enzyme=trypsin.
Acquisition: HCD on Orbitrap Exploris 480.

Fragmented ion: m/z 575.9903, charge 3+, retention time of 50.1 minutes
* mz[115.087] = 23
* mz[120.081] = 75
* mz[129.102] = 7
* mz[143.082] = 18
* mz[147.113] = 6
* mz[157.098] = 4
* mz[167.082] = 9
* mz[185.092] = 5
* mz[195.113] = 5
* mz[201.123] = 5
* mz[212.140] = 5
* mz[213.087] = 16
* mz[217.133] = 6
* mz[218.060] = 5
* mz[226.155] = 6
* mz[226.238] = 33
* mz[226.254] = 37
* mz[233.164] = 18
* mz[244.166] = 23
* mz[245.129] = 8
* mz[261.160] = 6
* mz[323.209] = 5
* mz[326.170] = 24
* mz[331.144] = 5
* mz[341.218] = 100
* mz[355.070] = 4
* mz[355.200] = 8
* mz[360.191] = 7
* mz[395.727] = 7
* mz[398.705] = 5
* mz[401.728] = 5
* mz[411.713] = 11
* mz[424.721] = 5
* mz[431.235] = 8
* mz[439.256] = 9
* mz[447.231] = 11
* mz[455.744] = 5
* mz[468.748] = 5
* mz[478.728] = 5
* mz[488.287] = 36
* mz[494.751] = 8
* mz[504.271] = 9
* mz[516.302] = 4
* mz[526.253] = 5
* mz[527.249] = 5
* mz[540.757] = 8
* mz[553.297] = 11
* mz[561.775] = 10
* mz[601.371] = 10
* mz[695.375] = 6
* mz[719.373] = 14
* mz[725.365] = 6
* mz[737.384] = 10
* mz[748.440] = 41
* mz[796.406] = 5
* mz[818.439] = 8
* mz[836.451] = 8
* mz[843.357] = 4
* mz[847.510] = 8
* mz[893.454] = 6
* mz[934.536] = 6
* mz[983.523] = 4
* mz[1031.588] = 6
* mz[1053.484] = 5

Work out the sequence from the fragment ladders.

With m/z 575.9903 and charge 3+, the precursor has a neutral mass of 1724.949 Da.

y series read C-terminus first; origin at water plus a proton (19.018):
y1 147.113: +128.095 = K
y2 244.166: +97.053 = P
y3 341.218: +97.052 = P
y4 488.287: +147.069 = F
y5 601.371: +113.084 = L/I
y6 748.440: +147.069 = F
y7 847.510: +99.070 = V
y8 934.536: +87.026 = S
y9 1031.588: +97.052 = P
From the last y ion up to MH+: 694.37 = residues not identified by this step

b-ion ladder, read starting at the N-terminus, from a single proton (1.007):
b2 143.082: +142.075 = perhaps A + A
b? 695.375: +552.293 = residues not identified by this step

These singly charged ions give only part of the sequence: [142.075 Da][552.293 Da]PSVFLFPPK. L is written for L/I.

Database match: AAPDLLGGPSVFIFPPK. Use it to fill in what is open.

142.075 = AA (calculated 142.074)
552.293 = PDLLGG (calculated 552.291)
Whole peptide: calculated 1724.950 Da, measured 1724.949.

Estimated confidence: 99%
Annotated peaks: y3 (341.218), imm F (120.081), y6 (748.440), y4 (488.287), internal PDL (326.170), y2 (244.166), a2 (115.087), internal FI-CO (233.164), b2 (143.082), internal PD (213.087), internal PDLLGG (553.297), y5 (601.371), internal PDLL (439.256), internal PS-H2O (167.082), internal FP (245.129), y7 (847.510), y1-H2O (129.102), b8 (695.375), internal FI (261.160), y2-H2O (226.155), y1 (147.113), y9 (1031.588), internal FP-CO (217.133), y8 (934.536), y3-H2O (323.209), a3 (212.140), internal PS (185.092), internal PP (195.113), internal PS-CO (157.098), y9++ (516.302)